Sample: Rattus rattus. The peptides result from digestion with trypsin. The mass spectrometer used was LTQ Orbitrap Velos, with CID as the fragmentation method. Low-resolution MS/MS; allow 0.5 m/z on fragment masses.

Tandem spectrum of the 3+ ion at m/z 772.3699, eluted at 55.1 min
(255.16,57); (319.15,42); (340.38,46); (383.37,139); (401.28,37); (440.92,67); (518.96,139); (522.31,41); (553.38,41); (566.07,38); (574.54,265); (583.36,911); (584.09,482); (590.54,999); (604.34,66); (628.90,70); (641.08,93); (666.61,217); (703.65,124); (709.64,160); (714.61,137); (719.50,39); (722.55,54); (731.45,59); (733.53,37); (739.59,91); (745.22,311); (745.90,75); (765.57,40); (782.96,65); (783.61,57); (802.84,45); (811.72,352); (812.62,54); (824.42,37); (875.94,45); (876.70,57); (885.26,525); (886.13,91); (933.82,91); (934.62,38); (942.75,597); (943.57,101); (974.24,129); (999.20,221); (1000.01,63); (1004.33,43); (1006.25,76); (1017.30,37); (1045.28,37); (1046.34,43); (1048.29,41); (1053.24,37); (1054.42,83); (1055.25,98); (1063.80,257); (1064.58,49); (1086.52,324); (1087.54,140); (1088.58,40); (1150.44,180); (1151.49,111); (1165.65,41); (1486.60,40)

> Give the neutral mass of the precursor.
M = (m/z − 1.00728) × 3 = 2314.088 Da.

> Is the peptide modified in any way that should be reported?
Yes, it is modified: acetylation on the N-terminus, oxidation on M1 and an iTRAQ 8-plex tag on K13.

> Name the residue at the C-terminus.
The residue is arginine (R).

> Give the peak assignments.
765.57 = y4, 383.37 = y4++, 440.92 = y5++, 1165.65 = y7, 583.36 = y7++, 641.08 = y8++, 782.96 = y10++, 811.72 = y11++, 885.26 = y12++, 590.54 = y12+++, 942.75 = y13++, 999.20 = y14++, 666.61 = y14+++, 1063.80 = y15++, 319.15 = b2, 1150.44 = b9, 875.94 = y12-H2O++, 709.64 = y15+++ or b11-H2O++, 714.61 = y9++ or b15+++, 933.82 = y13-H2O++ or y13-NH3++, 1151.49 = b9 isotope

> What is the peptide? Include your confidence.
(+42.01)-M(+15.99)ELDFGHFDERDK(+304.21)ASR (confidence 99%)

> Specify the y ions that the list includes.
y4, y5, y7, y8, y10, y11, y12, y13, y14 and y15.